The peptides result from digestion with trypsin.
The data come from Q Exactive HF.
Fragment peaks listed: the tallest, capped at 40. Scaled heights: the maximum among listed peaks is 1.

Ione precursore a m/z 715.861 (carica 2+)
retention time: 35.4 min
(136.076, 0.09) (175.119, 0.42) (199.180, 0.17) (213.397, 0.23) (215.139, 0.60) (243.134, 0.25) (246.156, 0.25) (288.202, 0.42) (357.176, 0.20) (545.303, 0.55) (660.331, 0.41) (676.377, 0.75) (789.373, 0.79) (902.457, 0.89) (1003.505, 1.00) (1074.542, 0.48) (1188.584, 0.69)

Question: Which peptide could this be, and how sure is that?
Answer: LENATIEDLGQ[Deamidated]AR, 95%

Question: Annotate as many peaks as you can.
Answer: y_1 = 175.119, y_2 = 246.156, y_5 = 545.303, y_6 = 660.331, y_7 = 789.373, y_8 = 902.457, y_9 = 1003.505, y_10 = 1074.542, y_11 = 1188.584, b_2 = 243.134, b_3 = 357.176, a_2 = 215.139

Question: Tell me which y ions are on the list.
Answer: y1, y2, y5, y6, y7, y8, y9, y10 and y11.

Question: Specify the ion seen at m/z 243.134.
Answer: m/z 243.134: b_2, the first 2 residues (LE), charge 1+.

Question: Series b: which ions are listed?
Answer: b2 and b3.

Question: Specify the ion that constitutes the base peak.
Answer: The ion at m/z 1003.505 is y_9, corresponding to the last 9 residues (TIEDLGQAR), charge 1+.